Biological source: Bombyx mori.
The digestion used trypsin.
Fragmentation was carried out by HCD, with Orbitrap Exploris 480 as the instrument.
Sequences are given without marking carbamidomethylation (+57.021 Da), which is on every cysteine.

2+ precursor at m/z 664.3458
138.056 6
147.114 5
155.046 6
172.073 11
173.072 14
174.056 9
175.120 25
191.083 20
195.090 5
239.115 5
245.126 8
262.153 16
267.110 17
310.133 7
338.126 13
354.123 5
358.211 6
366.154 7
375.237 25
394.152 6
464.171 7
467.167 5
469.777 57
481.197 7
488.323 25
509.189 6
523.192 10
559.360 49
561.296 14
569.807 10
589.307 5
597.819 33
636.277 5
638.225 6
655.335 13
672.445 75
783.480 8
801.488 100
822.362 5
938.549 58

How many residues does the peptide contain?
It has 11 residues.

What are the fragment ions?
155.046	b2-NH3
172.073	b2
175.120	y1
239.115	internal HE-CO
245.126	y2-NH3
262.153	y2
267.110	internal HE
358.211	y3-NH3
375.237	y3
469.777	y8²⁺
488.323	y4
509.189	b4-H2O
559.360	y5
569.807	y9-H2O²⁺
655.335	prec-H2O²⁺
672.445	y6
783.480	y7-H2O
801.488	y7
822.362	b7-H2O
938.549	y8

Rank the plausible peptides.
GNW[+31.9898]HELAILSR (good, 90%)